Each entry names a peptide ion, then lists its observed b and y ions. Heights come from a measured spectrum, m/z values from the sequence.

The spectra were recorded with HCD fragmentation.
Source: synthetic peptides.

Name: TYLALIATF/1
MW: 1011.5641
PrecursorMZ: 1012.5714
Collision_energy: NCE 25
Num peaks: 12
265.118 7 b_2
267.134 5 y_2
338.171 3 y_3
378.202 23 b_3
449.239 59 b_4
451.255 4 y_4
562.324 100 b_5
564.339 2 y_5
675.408 42 b_6
746.445 20 b_7
748.460 3 y_7
847.492 11 b_8

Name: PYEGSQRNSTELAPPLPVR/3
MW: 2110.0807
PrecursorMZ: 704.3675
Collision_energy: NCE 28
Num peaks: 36
175.119 3 y_1
261.123 14 b_2
291.192 3 y_5++
339.719 63 y_6++
371.240 3 y_3
375.237 2 y_7++
390.166 9 b_3
447.187 1 b_4
466.715 1 b_8++
484.324 1 y_4
510.231 3 b_9++
534.219 1 b_5
560.755 4 b_10++
581.377 20 y_5
625.276 42 b_11++
678.430 100 y_6
681.818 29 b_12++
717.336 29 b_13++
725.412 1 y_13++
749.467 18 y_7
765.863 3 b_14++
789.442 1 y_14++
818.379 1 b_7
832.958 2 y_15++
861.468 18 y_16++
925.990 38 y_17++
932.422 1 b_8
968.992 1 b_18++
991.594 3 y_9
1007.521 19 y_18++
1019.454 1 b_9
1092.641 1 y_10
1120.502 1 b_10
1249.544 4 b_11
1362.628 2 b_12
1433.666 14 b_13

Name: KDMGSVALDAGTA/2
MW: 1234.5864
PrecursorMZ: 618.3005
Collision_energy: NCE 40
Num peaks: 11
191.103 86 y_2
244.129 61 b_2
248.124 10 y_3
375.170 30 b_3
432.191 14 b_4
519.223 26 b_5
618.292 70 b_6
689.329 100 b_7
802.413 21 b_8
917.440 72 b_9
1045.498 5 b_11

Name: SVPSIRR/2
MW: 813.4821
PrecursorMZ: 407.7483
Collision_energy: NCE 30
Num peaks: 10
175.119 13 y_1
187.108 7 b_2
266.172 1 y_4++
314.698 100 y_5++
331.220 1 y_2
364.232 3 y_6++
444.304 1 y_3
531.336 3 y_4
628.389 28 y_5
640.378 4 b_6

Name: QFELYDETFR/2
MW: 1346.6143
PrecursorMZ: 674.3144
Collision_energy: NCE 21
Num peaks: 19
175.119 4 y_1
276.134 20 b_2
322.187 7 y_2
405.177 15 b_3
415.688 2 y_6++
423.235 13 y_3
472.230 6 y_7++
518.261 9 b_4
536.751 4 y_8++
552.278 17 y_4
610.285 2 y_9++
667.305 83 y_5
681.324 4 b_5
796.351 2 b_6
830.368 100 y_6
925.394 1 b_7
943.452 36 y_7
1072.495 38 y_8
1219.563 4 y_9

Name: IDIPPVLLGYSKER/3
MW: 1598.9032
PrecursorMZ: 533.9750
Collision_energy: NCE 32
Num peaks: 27
175.119 2 y_1
229.118 13 b_2
260.148 1 y_4++
304.162 1 y_2
341.680 1 y_5++
342.202 1 b_3
370.190 1 y_6++
426.732 1 y_7++
432.257 1 y_3
439.255 1 b_4
483.274 2 y_8++
519.289 2 y_4
532.809 2 y_9++
536.308 1 b_5
581.335 19 y_10++
629.861 100 y_11++
635.376 1 b_6
682.352 2 y_5
686.403 2 y_12++
739.373 12 y_6
743.917 1 y_13++
748.460 1 b_7
852.457 7 y_7
965.541 6 y_8
1064.610 2 y_9
1161.663 7 y_10
1258.715 1 y_11

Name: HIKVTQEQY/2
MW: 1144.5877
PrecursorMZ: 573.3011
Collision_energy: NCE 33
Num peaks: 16
182.081 60 y_1
251.150 100 b_2
290.184 5 b_5++
310.140 20 y_2
354.214 10 b_6++
379.245 13 b_3
418.735 49 b_7++
439.182 4 y_3
478.314 23 b_4
482.764 48 b_8++
579.361 21 b_5
707.420 35 b_6
836.462 55 b_7
895.452 27 y_7
964.521 14 b_8
1008.536 16 y_8

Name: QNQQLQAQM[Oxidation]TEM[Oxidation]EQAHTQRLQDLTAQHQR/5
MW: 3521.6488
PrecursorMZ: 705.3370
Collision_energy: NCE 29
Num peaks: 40
175.119 8 y_1
243.109 15 b_2
284.651 3 y_4++
303.178 5 y_2
370.694 40 y_6++
371.167 24 b_3
427.236 5 y_7++
440.236 8 y_3
499.226 65 b_4
568.295 8 y_4
577.971 4 y_14+++
601.650 3 y_15+++
612.310 42 b_5
639.332 12 y_5
644.337 4 y_16+++
683.371 8 y_11++
687.351 16 y_17+++
736.363 46 y_18+++
740.369 36 b_6
740.380 36 y_6
747.400 9 y_12++
779.377 41 y_19+++
797.924 21 y_13++
811.406 13 b_7
813.059 100 y_20+++
853.464 14 y_7
862.071 78 y_21+++
866.453 20 y_14++
904.757 15 y_22+++
928.433 31 b_23+++
928.436 31 y_23+++
939.464 6 b_8
966.001 9 y_16++
968.491 5 y_8
1028.480 5 b_26+++
1030.523 10 y_17++
1096.549 4 y_9
1104.040 5 y_18++
1168.562 5 y_19++
1219.085 3 y_20++

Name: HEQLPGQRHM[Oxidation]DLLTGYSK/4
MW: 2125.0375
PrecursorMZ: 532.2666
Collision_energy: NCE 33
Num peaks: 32
147.113 15 y_1
199.108 3 y_3++
234.145 19 y_2
267.109 16 b_2
278.142 2 y_5++
361.853 3 b_9+++
395.167 22 b_3
397.208 5 y_3
410.865 4 b_10+++
449.207 100 b_11+++
454.230 22 y_4
473.746 5 b_8++
486.902 21 b_12+++
508.251 24 b_4
522.258 4 y_9++
524.596 3 b_13+++
540.272 11 y_14+++
542.276 14 b_9++
555.277 49 y_5
558.279 3 b_14+++
577.286 12 b_15+++
577.966 4 y_15+++
620.653 3 y_16+++
662.326 3 b_6
668.361 25 y_6
673.307 24 b_11++
729.849 26 b_12++
732.867 4 y_12++
761.378 8 y_13++
781.445 8 y_7
809.904 17 y_14++
836.915 3 b_14++